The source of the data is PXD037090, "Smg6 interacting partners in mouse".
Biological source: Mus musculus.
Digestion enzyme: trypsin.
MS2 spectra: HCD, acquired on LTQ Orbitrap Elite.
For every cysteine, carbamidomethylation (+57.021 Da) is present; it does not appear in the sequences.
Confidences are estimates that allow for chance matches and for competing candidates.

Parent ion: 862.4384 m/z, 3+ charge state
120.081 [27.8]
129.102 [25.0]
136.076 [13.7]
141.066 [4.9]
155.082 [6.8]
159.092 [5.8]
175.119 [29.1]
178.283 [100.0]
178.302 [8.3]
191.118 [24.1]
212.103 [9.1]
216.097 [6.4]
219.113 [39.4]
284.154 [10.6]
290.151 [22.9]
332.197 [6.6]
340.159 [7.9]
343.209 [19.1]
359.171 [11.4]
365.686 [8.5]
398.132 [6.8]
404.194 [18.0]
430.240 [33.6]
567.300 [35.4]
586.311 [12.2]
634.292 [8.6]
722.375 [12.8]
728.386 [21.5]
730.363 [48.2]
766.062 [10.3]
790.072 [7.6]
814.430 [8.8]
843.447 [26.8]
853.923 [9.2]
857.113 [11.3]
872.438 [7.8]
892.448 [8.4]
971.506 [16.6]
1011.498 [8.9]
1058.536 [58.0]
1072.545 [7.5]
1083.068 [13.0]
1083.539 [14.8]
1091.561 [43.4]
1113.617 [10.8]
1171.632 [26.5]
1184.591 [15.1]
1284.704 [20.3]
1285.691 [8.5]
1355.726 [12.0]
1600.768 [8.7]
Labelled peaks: y1 +R = 175.119, y3 +PA = 343.209, y4 +S = 430.240, y5 +H = 567.300, y5++ = 284.154, y6 +Y = 730.363, y6++ = 365.686, y7 +L = 843.447, y8 +Q = 971.506, y9 +S = 1058.536, y10 +L = 1171.632, y10++ = 586.311, y11 +L = 1284.704, y19++ = 1091.561, y20+++ +N = 766.062, b2 +FA = 219.113, b3 +A = 290.151, b4 +N = 404.194, a2 = 191.118, internal NP = 212.103, internal SQ = 216.097, internal PNQ = 340.159, immonium F = 120.081, immonium Y = 136.076
Likeliest peptide: FAANPNQNKNMALLSQLYHSPAR
Match confidence: confident, 99%
Runners-up: none close
Modifications: none
Theoretical neutral mass: 2584.2969 Da
Error: -1.4 ppm
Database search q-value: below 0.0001
Protein: ELAV-like protein 1 (Elavl1, P70372)
Taxon: Mus musculus
Precursor neutral mass: 2584.293 Da
Order not fixed by the main ion series: F1-A2, P5-A12, P21-A22